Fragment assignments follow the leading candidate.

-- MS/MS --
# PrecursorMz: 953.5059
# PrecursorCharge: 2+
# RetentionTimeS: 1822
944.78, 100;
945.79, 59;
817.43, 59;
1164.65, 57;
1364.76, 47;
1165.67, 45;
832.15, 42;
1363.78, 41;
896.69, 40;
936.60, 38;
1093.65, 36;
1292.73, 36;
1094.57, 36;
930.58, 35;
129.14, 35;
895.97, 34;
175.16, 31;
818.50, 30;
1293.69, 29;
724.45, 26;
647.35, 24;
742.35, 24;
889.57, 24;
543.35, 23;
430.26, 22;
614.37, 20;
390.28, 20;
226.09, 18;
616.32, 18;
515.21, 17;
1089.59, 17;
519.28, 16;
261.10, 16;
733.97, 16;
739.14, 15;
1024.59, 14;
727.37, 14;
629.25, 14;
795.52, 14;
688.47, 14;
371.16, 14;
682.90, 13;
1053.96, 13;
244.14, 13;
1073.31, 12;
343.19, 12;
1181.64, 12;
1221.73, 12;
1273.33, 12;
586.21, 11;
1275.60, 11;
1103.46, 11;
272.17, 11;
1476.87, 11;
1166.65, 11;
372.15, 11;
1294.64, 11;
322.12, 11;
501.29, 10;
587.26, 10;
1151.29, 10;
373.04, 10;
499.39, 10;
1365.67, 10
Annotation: {"944.78": "parent-H2O^2+", "817.43": "y7", "1164.65": "y10", "1165.67": "y10 13C", "832.15": "y15^2+", "1363.78": "y12", "1093.65": "y9", "1292.73": "y11", "930.58": "y8", "895.97": "y16^2+", "175.16": "y1", "818.50": "y7 13C", "1293.69": "y11 13C", "724.45": "b7-H2O", "647.35": "y5", "742.35": "b7", "543.35": "b5", "430.26": "b4", "614.37": "b6", "390.28": "y3", "226.09": "b2-H2O", "1089.59": "b10", "519.28": "y4", "739.14": "y13^2+", "795.52": "b8-H2O", "244.14": "b2", "272.17": "y2-NH3", "1476.87": "y13", "501.29": "y4-H2O"}
Putative peptide: DKGEIAQAYIGLKETNR
Match probability: 0.99
Competing matches: none close
Modifications: none; Elemental formula: C82H136N24O28; Monoisotopic mass: 1904.9956 Da; Precursor mass error: +0.9 ppm; Bond coverage: 13 of 16; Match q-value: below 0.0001; Species: Mus musculus; Measured neutral mass: 1904.997 Da; Residues the ladder does not order: G3-E4, G11-L12, T15-N16

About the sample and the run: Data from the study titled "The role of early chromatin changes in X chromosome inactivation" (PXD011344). The sample material stems from Mus musculus. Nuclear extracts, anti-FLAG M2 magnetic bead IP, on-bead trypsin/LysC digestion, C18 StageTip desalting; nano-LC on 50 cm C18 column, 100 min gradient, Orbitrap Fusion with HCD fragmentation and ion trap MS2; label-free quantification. Conditions of this sample: strain: TX1072 female embryonic stem cell line or derived clone; material: embryonic stem cell nuclear extract; extract: anti-FLAG immunoprecipitation, on-bead digest. For digestion, trypsin was used. MS instrument: Orbitrap Fusion | fragmentation: HCD. Expect fragment mass errors of up to 0.5 m/z.